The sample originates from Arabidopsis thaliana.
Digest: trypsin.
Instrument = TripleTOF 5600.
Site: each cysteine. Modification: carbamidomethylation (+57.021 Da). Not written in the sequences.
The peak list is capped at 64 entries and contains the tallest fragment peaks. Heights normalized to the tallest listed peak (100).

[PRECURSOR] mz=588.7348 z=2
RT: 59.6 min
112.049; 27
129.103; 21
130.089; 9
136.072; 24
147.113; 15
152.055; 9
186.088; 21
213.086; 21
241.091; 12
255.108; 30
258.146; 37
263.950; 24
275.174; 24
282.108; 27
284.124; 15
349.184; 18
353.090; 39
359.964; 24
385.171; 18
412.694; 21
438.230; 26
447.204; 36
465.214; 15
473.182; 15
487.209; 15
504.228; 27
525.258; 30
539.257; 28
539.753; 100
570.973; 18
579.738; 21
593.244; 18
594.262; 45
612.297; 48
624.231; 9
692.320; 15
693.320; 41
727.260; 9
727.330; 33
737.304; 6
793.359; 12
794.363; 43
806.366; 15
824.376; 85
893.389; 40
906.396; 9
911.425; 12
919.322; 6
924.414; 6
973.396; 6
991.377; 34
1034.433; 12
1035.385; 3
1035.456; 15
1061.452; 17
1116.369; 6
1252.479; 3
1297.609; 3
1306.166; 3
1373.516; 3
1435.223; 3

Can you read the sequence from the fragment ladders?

The neutral mass calculated from the precursor m/z 588.7348 and charge 2+ is 1175.455 Da.

y ladder (C-terminus first), start = water + proton (19.018):
y1 147.113: +128.095 = K
y2 275.174: +128.061 = Q
y3 438.230: +163.056 = Y
y4 525.258: +87.028 = S
y5 612.297: +87.039 = S
y6 727.330: +115.033 = D
y7 824.376: +97.046 = P
y8 991.377: +167.001 = S(+79.97)
Going from the last y ion to the whole peptide (MH+): 185.09 = a mass that would fit A + N, or G + Q

Reading from the N-terminal end, the b series starts at a proton (1.007):
b2 186.088: +185.081 = a mass that would fit A + N, or G + Q
b3 353.090: +167.002 = S(+79.97)

Together the steps give <gap 185.081>S[+79.9663]PDSSYQK, with each open stretch written as its mass.

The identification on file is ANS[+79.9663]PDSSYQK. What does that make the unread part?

AN accounts for the 185.081 gap (calc. 185.080).
Calculated mass 1175.450 Da; observed 1175.455 Da.

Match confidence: 99%
Annotation: 539.753 [prec-H3PO4(2+)], 824.376 [y7], 612.297 [y5], 893.389 [y8-H3PO4], 353.090 [b3], 258.146 [y2-NH3], 447.204 [y8-H3PO4(2+)], 991.377 [y8], 727.330 [y6], 525.258 [y4], 255.108 [b3-H3PO4], 504.228 [y9-H3PO4(2+)], 438.230 [y3], 275.174 [y2], 213.086 [internal-PD], 579.738 [prec-H2O(2+)], 129.103 [y1-H2O], 186.088 [b2], 412.694 [y7(2+)], 147.113 [y1], 806.366 [y7-H2O]